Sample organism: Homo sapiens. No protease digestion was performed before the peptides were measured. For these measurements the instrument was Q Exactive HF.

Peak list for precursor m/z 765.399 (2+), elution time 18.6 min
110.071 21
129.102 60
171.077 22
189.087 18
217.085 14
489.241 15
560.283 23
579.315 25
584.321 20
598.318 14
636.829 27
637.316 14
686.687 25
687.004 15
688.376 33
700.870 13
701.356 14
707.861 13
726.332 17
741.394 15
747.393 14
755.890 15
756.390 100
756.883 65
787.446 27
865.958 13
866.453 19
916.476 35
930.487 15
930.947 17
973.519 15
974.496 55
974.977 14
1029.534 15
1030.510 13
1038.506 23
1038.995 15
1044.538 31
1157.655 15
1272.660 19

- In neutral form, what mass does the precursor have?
  1528.783 Da, from (m/z − 1.00728) × 2.

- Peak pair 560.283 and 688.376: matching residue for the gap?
  Gap 128.093: lysine (K), residue mass 128.095.

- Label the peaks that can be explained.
  756.390 (p-H2O++), 756.883 (p-NH3++), 916.476 (y9+), 688.376 (y7+), 1044.538 (y10+), 787.446 (y8+), 636.829 (y12++), 579.315 (y11++), 560.283 (y6+), 1272.660 (y12+), 726.332 (b6-NH3+), 489.241 (y5+), 700.870 (y13++)

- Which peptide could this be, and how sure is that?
  EKDLQEVKAAARDG, secure

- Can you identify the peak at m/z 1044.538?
  m/z 1044.538: y10+, the last 10 residues (QEVKAAARDG), charge 1+.

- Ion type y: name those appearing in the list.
  y5, y6, y7, y8, y9, y10, y11, y12 and y13.

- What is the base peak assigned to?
  Ion p-H2O++ is the peak at m/z 756.390: the whole peptide after loss of water.